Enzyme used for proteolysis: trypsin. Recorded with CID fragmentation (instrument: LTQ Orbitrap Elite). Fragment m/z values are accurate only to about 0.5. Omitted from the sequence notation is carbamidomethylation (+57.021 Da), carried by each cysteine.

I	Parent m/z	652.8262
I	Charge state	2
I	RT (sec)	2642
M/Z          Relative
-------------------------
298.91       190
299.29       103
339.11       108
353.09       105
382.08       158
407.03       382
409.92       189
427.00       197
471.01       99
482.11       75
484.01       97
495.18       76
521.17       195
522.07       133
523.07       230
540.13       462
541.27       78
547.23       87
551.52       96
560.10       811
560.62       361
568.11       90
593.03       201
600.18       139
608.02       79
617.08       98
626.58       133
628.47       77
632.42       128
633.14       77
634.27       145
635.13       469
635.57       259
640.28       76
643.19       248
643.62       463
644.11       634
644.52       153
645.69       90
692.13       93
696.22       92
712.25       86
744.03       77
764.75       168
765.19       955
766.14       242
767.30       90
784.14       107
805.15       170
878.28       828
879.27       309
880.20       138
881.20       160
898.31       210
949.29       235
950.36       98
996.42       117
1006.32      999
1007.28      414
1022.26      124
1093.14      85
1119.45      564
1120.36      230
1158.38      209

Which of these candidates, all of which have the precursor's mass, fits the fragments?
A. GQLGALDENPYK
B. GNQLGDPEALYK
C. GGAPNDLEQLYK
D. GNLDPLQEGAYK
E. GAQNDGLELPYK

Best fit: A
The b and y ion matches total 14 for A, 1 for B, 5 for C, 1 for D and 5 for E.

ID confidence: very high
Matched peaks:
* 298.91 = b3
* 339.11 = b4-NH3
* 407.03 = y3
* 427.00 = b5
* 521.17 = y4
* 523.07 = b6-NH3
* 540.13 = b6
* 541.27 = b6 iso1
* 560.10 = y10++
* 633.14 = y5-NH3
* 644.11 = parent-H2O++
* 765.19 = y6
* 766.14 = y6 iso1
* 784.14 = b8
* 878.28 = y7
* 879.27 = y7 iso1
* 881.20 = b9-NH3
* 898.31 = b9
* 949.29 = y8
* 950.36 = y8 iso1
* 1006.32 = y9
* 1007.28 = y9 iso1
* 1119.45 = y10
* 1120.36 = y10 iso1
* 1158.38 = b11